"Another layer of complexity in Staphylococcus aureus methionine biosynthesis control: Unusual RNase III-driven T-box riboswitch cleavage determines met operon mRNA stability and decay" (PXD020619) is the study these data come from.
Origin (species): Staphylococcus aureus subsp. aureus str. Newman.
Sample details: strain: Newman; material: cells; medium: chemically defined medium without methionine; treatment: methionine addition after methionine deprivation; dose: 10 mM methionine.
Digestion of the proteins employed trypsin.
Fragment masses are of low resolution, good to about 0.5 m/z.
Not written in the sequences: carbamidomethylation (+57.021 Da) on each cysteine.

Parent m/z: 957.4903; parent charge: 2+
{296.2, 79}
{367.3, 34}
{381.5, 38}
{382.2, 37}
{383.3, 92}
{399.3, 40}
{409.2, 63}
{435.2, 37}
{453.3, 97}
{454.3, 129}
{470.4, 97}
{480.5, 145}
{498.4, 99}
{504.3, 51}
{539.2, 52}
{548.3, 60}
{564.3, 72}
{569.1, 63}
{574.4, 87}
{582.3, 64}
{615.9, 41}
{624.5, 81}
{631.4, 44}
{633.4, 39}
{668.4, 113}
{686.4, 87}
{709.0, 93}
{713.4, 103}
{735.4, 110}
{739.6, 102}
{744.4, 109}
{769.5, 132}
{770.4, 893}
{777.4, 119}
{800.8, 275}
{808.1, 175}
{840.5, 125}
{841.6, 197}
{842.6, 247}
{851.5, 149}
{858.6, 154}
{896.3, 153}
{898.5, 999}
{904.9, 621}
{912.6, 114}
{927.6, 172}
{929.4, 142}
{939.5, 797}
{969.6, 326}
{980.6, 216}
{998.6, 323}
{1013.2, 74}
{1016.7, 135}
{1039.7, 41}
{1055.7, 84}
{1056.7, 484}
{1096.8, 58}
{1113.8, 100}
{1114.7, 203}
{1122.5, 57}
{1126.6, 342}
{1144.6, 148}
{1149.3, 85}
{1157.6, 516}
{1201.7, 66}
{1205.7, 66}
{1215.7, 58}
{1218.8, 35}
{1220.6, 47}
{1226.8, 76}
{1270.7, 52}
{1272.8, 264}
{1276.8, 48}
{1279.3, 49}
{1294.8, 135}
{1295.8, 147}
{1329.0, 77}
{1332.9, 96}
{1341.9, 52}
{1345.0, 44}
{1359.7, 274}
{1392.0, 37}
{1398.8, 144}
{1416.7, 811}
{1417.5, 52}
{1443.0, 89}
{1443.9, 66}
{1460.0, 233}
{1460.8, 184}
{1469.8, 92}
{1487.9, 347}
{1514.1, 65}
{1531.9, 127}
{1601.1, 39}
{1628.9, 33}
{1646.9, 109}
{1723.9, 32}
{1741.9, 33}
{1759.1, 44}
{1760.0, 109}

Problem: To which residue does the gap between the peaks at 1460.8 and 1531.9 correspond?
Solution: The residue mass of alanine (A) is 71.0, which matches the gap of 71.1.

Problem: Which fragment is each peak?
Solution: 296.2 = b3-H2O | 383.3 = y3 | 399.3 = a4 | 409.2 = b4-H2O | 454.3 = y4 | 470.4 = a5 | 480.5 = b5-H2O | 498.4 = b5 | 582.3 = y5 | 624.5 = b7-H2O | 709.0 = y15^2 | 713.4 = y6 | 739.6 = b8-H2O | 744.4 = y16^2 | 770.4 = y7 | 840.5 = b9-H2O | 841.6 = y8 | 851.5 = y18^2 | 858.6 = b9 | 898.5 = y9 | 927.6 = b10-H2O | 969.6 = y10 | 998.6 = b11-H2O | 1016.7 = b11 | 1039.7 = y11-NH3 | 1055.7 = b12-H2O | 1056.7 = y11 | 1126.6 = b13-H2O | 1144.6 = b13 | 1157.6 = y12 | 1201.7 = b14 | 1272.8 = y13 | 1332.9 = b15 | 1359.7 = y14 | 1398.8 = y15-H2O | 1416.7 = y15 | 1417.5 = y15 M+1 | 1460.8 = b16 | 1469.8 = y16-H2O | 1487.9 = y16 | 1531.9 = b17 | 1628.9 = b18-H2O | 1646.9 = b18 | 1741.9 = b19-H2O | 1760.0 = b19

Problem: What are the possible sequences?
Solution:
1. VLTIAGSDTSAGAGMQADLK(+8.01), near certain, 99%

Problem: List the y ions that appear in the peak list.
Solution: y3, y4, y5, y6, y7, y8, y9, y10, y11, y12, y13, y14, y15, y16 and y18.